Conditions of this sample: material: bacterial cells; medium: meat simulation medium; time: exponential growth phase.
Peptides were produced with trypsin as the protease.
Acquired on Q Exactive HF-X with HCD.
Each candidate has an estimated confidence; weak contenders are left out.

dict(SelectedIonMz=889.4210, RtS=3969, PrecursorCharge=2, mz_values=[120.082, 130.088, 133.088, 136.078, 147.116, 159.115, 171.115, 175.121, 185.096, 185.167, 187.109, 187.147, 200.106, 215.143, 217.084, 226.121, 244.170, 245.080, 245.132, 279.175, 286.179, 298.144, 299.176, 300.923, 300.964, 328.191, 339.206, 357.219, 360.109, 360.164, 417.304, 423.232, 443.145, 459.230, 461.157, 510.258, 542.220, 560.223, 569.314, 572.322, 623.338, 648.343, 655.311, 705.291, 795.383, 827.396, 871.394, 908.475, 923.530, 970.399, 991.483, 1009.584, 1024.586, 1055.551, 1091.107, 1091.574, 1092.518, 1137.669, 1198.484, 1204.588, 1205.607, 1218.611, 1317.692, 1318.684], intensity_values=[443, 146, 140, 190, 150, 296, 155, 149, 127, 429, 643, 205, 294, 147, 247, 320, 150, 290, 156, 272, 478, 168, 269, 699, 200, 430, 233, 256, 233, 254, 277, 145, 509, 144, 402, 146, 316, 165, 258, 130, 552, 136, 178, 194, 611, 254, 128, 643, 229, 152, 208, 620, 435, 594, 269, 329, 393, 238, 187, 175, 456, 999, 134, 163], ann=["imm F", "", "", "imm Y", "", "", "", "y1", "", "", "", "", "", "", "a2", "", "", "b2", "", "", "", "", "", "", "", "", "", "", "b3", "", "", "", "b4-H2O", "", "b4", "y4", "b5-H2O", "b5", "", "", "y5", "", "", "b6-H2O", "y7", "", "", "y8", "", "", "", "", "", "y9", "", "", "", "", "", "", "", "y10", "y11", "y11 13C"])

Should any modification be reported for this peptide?
No, none to report.

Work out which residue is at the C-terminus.
Arginine, symbol R.

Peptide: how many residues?
Peptide length = 15 residues.

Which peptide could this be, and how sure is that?
DEDTVYFLGDLGMFR
Probability correct: 99%
Probably co-isolated: SVVAQYPQLNSDLLITGALLHDLGK (3+), giving 147.12 = y1; 187.11 = b2; 286.18 = b3; 357.22 = b4; 569.31 = y5; 648.34 = b6; 1024.59 = y10